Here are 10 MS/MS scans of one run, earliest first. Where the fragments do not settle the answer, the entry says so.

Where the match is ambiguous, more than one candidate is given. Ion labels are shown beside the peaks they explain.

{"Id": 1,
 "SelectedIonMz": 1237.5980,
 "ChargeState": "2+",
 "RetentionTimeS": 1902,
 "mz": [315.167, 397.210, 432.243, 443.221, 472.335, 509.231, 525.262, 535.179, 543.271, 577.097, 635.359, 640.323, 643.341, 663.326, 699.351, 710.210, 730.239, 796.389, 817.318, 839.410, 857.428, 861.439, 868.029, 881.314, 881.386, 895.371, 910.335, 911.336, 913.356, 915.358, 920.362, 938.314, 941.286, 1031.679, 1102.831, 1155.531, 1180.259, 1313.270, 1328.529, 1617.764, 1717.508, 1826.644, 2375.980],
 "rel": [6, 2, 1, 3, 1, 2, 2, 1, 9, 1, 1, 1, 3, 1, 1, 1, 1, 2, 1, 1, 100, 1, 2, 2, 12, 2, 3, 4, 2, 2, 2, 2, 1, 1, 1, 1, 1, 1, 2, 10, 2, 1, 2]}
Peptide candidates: unidentified
Measured neutral mass: 2473.181 Da

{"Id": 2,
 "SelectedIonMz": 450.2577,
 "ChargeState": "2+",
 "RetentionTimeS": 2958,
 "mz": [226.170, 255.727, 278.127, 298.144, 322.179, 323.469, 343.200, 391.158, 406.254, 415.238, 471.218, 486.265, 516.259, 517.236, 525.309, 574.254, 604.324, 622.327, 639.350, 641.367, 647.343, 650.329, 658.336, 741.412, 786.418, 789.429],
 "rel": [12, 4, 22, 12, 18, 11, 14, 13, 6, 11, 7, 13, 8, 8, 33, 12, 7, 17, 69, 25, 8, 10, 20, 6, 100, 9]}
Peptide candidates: unassigned
Measured neutral mass: 898.501 Da

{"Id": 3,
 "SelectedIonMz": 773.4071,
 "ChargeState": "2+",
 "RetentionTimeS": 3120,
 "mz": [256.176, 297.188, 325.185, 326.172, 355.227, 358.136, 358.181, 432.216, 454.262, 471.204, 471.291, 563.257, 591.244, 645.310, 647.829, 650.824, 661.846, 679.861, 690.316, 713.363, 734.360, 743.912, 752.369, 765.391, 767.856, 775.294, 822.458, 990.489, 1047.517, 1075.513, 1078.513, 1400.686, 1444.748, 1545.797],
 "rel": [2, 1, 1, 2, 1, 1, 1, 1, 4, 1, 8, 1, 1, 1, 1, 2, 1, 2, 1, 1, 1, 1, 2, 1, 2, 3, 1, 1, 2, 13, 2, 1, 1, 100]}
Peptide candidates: none found
Measured neutral mass: 1544.800 Da

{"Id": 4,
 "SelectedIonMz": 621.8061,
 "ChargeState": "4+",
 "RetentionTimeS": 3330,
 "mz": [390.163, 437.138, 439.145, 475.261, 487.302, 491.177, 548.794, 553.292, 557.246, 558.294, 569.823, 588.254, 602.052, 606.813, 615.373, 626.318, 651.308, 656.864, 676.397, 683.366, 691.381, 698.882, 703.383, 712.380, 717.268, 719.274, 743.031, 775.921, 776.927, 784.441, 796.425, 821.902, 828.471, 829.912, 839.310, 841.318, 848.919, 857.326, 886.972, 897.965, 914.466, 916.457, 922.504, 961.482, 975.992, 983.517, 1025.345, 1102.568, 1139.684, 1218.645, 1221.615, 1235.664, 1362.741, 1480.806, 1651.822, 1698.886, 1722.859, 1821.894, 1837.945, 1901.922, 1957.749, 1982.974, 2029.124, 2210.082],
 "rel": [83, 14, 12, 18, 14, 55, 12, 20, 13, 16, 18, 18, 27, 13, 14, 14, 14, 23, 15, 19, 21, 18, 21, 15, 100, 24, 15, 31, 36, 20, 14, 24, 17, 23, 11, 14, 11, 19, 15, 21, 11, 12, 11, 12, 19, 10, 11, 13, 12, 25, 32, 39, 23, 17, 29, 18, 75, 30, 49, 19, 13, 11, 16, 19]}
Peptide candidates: no peptide assigned
Measured neutral mass: 2483.195 Da

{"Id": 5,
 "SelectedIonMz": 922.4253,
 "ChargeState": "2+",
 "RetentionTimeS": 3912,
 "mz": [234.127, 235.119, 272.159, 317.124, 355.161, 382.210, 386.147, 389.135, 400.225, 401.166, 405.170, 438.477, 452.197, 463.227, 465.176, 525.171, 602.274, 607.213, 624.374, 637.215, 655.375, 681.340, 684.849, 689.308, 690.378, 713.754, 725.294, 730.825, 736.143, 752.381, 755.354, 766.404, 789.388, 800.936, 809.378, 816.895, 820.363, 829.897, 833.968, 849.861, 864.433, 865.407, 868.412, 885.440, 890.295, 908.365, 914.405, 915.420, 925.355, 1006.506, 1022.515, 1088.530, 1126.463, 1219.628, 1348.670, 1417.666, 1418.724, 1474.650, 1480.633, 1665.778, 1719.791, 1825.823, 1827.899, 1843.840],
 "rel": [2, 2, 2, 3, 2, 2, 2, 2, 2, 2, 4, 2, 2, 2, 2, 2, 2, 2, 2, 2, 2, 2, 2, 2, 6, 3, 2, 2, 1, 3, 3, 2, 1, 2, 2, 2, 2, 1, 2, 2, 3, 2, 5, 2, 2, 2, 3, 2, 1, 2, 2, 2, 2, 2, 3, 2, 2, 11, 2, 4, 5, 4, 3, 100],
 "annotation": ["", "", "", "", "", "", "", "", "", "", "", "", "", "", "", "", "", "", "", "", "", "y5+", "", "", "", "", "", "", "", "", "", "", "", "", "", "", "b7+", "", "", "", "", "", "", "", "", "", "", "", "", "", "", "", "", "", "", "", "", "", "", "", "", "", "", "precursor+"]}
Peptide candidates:
1) FLDDDLTDDIM[+15.9949]C[+57.0215]VKK (confidence 40%)
Measured neutral mass: 1842.836 Da

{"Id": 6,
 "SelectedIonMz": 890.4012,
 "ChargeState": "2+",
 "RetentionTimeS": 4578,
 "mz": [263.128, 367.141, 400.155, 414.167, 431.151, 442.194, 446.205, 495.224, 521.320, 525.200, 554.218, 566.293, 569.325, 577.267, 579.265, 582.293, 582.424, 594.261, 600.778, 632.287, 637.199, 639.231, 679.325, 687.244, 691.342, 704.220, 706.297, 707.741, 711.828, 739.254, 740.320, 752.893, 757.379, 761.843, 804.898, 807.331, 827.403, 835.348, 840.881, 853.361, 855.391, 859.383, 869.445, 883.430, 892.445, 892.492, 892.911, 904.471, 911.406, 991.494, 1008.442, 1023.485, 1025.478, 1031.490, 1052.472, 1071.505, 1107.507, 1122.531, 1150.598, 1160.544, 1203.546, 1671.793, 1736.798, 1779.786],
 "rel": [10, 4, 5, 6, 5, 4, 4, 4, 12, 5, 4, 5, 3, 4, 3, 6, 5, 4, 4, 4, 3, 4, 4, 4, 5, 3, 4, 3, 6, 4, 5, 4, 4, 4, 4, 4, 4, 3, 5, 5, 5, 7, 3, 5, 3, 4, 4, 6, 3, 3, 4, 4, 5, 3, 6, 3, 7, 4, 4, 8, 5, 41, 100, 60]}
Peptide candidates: unassigned
Measured neutral mass: 1778.788 Da

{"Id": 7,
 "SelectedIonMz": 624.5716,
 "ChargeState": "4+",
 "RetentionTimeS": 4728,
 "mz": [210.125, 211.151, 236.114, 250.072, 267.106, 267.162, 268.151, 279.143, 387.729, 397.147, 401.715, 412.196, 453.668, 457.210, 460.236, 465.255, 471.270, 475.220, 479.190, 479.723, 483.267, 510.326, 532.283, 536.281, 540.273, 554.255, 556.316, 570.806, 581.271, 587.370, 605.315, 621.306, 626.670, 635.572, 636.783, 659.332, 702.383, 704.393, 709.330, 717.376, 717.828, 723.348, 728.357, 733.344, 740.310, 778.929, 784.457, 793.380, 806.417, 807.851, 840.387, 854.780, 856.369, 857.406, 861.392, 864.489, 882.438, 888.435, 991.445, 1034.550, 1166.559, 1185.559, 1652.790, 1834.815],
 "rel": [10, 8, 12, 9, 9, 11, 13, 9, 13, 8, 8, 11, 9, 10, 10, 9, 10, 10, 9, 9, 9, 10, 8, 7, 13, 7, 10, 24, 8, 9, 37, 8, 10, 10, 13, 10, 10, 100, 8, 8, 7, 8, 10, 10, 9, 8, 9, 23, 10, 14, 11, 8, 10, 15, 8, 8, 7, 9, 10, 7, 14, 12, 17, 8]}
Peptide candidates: no peptide assigned
Measured neutral mass: 2494.257 Da

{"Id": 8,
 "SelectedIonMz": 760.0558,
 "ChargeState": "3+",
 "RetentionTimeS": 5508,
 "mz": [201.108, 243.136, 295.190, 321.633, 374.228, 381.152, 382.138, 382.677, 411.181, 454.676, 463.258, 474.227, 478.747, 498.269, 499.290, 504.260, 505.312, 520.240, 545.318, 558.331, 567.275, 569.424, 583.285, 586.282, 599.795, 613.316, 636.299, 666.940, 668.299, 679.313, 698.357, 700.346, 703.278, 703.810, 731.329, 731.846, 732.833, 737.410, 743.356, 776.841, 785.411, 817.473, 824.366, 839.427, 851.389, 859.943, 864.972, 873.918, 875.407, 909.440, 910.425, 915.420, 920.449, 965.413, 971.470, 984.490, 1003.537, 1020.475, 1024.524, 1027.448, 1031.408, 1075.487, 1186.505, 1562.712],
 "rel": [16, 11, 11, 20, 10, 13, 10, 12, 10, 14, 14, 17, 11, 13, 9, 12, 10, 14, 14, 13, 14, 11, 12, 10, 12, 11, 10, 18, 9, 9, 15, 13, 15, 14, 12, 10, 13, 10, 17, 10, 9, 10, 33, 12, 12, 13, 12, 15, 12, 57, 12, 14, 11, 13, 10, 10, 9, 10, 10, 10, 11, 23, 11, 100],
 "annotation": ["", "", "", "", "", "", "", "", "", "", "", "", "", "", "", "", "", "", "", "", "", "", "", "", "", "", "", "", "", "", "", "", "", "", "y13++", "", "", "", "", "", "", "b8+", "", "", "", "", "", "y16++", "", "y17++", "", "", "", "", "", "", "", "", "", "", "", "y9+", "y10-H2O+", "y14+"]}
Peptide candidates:
1) TVLFAALTGSLENHPDGFNFK (confidence 90%)
Modifications: none
Intensity explained: 24%
Bonds covered: 5 of 20
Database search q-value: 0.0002
Measured neutral mass: 2277.146 Da
Order not fixed by the main ion series: T1-F4, A6-L7, G9-E12, N13-K21

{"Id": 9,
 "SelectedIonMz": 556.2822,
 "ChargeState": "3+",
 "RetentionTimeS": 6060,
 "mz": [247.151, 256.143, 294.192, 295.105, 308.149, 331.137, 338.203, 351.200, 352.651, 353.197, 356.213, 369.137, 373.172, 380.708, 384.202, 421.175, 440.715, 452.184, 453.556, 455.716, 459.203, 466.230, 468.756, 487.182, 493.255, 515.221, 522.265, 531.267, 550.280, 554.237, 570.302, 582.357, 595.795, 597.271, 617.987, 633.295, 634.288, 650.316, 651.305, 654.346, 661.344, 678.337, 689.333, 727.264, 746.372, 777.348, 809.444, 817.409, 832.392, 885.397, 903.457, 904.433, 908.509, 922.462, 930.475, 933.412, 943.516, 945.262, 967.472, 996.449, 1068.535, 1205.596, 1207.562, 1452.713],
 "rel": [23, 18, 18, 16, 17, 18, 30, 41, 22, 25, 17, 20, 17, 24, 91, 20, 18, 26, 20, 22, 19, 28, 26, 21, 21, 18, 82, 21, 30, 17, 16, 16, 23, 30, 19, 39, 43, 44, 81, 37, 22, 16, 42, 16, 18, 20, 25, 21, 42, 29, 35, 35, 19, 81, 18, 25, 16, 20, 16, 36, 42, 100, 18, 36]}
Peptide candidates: no peptide assigned
Measured neutral mass: 1665.825 Da

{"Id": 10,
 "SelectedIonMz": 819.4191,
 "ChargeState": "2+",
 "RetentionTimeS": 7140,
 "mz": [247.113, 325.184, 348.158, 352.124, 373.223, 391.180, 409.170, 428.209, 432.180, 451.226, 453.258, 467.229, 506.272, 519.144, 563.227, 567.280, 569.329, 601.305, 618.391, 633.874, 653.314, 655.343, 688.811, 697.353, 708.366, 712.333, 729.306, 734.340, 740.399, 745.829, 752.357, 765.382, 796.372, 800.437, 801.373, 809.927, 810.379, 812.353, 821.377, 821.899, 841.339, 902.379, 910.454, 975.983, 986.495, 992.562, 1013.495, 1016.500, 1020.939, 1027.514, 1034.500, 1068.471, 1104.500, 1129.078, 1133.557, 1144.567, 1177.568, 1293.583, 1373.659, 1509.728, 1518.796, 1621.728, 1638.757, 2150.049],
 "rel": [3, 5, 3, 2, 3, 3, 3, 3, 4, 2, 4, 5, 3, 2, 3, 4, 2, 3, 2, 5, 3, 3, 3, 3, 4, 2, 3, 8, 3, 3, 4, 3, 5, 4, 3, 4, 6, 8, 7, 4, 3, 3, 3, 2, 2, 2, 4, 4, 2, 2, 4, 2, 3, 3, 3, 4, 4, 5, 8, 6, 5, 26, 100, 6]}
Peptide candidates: unassigned
Measured neutral mass: 1636.824 Da

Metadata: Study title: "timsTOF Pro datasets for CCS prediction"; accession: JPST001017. The sample was obtained from Escherichia coli. Recorded for this sample: run type: fraction series; extract: tryptic digest, SCX StageTip fractionation; fraction: SCX fraction 2. Digestion protease: trypsin. Measurements were performed with timsTOF Pro as the instrument.